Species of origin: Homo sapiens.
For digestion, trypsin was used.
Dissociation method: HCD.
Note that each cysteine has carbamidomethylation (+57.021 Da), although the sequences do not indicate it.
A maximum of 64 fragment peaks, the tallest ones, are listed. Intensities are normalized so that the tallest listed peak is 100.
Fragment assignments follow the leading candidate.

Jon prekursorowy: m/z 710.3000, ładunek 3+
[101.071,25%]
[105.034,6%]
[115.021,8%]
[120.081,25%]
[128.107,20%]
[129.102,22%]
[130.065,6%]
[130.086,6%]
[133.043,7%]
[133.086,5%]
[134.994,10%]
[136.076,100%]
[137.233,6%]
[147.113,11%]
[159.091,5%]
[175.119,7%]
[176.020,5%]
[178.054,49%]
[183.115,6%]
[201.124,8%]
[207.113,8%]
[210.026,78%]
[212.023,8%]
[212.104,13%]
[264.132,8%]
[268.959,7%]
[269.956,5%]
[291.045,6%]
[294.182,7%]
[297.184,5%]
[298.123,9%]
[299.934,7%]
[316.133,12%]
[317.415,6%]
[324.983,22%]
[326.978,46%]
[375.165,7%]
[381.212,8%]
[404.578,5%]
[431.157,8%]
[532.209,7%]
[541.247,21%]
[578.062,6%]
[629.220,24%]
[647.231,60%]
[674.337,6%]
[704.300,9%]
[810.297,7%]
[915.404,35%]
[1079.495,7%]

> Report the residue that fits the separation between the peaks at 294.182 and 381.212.
Observed 87.030, residue mass 87.032, matched to serine (S).

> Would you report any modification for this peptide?
Yes - acetylation on the N-terminus.

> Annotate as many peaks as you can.
101.07 (imm. Q) | 120.08 (imm. F) | 128.11 (a1) | 129.10 (y1-H2O) | 130.09 (y1-NH3) | 133.04 (imm. C(cam)) | 136.08 (imm. Y) | 147.11 (y1) | 212.10 (internal-PN) | 294.18 (y2) | 298.12 (b2-H2O) | 316.13 (b2) | 375.17 (internal-YPN) | 381.21 (y3) | 431.16 (b3) | 532.21 (b4) | 541.25 (y4) | 629.22 (b5-H2O) | 647.23 (b5) | 704.30 (y5) | 810.30 (b6) | 915.40 (y7)

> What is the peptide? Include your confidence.
(+42.01)-ICDTDYIQYPNYCSFK
Chance of being right: 0.90

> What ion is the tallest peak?
The ion imm. Y accounts for m/z 136.076: the immonium ion of tyrosine.

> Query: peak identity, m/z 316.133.
The annotation at m/z 316.133 is b2, which stands for the first 2 residues (IC), charge 1+.

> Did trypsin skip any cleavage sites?
None present.

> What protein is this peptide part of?
Acrosin-binding protein (ACRBP, Q8NEB7), residues 476 to 491.